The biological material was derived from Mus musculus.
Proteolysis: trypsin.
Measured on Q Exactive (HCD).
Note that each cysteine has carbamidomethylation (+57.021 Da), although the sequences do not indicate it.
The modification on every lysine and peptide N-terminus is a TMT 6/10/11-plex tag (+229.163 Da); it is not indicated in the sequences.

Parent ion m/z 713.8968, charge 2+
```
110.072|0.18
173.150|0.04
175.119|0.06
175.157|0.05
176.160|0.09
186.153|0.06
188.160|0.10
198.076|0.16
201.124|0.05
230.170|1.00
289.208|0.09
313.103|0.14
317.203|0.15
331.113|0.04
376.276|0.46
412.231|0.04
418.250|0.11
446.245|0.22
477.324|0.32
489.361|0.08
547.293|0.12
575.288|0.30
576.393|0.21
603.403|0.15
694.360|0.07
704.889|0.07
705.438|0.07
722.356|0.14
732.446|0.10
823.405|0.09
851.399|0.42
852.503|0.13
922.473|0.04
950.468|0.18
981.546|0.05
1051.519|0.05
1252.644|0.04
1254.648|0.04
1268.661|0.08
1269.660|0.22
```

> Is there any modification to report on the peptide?
Nope.

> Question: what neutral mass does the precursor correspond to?
1425.779 Da; that is (m/z − 1.00728) times 2.

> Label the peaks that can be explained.
201.124 -> int VT | 230.170 -> intact tag | 289.208 -> a1+ | 317.203 -> b1+ | 376.276 -> y1+ | 418.250 -> a2+ | 446.245 -> b2+ | 477.324 -> y2+ | 547.293 -> a3+ | 575.288 -> b3+ | 576.393 -> y3+ | 694.360 -> a4+ | 704.889 -> parent-H2O++ | 705.438 -> y4+ | 722.356 -> b4+ | 823.405 -> a5+ | 851.399 -> b5+ | 852.503 -> y5+ | 922.473 -> a6+ | 950.468 -> b6+ | 981.546 -> y6+ | 1051.519 -> b7+

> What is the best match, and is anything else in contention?
SEEFEVTK
Assignment confidence: almost certain
Close rivals: none close

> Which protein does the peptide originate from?
Myeloid-derived growth factor (Mydgf, Q9CPT4), residues 131 to 138.

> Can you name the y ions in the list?
y1, y2, y3, y4, y5 and y6.